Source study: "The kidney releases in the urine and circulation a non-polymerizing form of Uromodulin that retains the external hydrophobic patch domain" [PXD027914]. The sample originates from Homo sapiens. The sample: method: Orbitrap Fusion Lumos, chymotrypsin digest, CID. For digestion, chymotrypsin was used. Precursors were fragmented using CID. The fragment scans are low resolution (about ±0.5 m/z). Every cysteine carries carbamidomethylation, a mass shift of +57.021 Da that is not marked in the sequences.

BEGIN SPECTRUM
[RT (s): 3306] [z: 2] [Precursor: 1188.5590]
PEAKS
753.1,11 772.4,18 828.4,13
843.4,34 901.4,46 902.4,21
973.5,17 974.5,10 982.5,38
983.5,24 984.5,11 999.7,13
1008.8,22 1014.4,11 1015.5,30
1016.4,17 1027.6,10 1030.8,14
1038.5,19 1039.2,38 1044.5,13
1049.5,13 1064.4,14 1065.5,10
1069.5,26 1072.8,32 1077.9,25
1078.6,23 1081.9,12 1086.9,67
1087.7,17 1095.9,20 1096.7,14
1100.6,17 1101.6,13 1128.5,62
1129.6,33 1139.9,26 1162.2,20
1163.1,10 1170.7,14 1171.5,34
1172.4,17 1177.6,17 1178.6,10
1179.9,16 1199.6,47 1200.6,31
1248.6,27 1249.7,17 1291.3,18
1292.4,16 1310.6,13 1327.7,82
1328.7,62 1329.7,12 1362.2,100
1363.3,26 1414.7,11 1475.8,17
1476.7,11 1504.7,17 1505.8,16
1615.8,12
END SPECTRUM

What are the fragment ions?
y_10 (1049.5), y_11 (1177.6), y_12 (1248.6), y_14 (1475.8), b_7 (772.4), b_8 (901.4), b_9 (1015.5), b_10 (1128.5), b_11 (1199.6), b_12 (1327.7), b_13 (1414.7), b_15 (1615.8), b_12-NH3 (1310.6), a_10 (1100.6), b_8 iso1 (902.4), b_9 iso1 (1016.4), b_10 iso1 (1129.6), y_11 iso1 (1178.6), b_11 iso1 (1200.6), y_12 iso1 (1249.7), b_12 iso1 (1328.7), y_14 iso1 (1476.7)

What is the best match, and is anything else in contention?
- ANDRESVENLAKSSNSGQQGVW (99%)

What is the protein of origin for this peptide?
Nidogen-1 (NID1, P14543), residues 240 to 261.

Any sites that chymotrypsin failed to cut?
1 altogether: after L10.

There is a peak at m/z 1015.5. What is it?
The identity of the m/z 1015.5 peak is b_9: the first 9 residues (ANDRESVEN), charge 1+.